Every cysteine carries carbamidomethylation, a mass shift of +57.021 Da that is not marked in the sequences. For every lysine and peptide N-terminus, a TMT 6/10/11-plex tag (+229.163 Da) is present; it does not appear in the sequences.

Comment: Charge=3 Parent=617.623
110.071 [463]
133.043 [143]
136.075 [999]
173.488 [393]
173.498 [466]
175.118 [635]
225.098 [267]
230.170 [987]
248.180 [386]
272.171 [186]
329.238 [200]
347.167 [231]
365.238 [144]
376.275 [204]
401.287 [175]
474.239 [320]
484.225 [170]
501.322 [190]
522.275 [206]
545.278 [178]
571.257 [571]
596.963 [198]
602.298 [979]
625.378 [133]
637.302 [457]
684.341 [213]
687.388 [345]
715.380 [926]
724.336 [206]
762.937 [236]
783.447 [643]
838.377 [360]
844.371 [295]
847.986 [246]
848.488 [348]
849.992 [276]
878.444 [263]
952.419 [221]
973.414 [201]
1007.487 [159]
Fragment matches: 175.12 [y1] | 347.17 [y3] | 484.23 [y4] | 571.26 [y5] | 684.34 [y6] | 844.37 [y7] | 973.41 [y8] | 474.24 [b2] | 545.28 [b3] | 602.30 [b4] | 715.38 [b5] | 878.44 [b6] | 1007.49 [b7] | 687.39 [a5] | 225.10 [SH internal] | 110.07 [Imm-H] | 133.04 [Imm-C(cam)] | 136.08 [Imm-Y] | 230.17 [intact tag]
Proposed sequence: EDAGLYECISHGDR [99%]
Chemical formula: C74[13C]4H120N21[15N]O28S
Share of listed intensity explained: 59%
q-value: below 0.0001
Observed mass: 1849.847 Da
Probable co-eluting peptide: YEDSNNLGTSHLLR/3 at m/z 616.65, with 401.29 [y3] | 522.28 [b2] | 625.38 [y5] | 637.30 [b3] | 724.34 [b4] | 783.45 [y7] | 838.38 [b5] | 952.42 [b6]

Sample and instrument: The specimen is from Sus scrofa domesticus. The proteins had been digested by trypsin. Tandem mass spectra were obtained on Orbitrap Fusion by means of HCD fragmentation.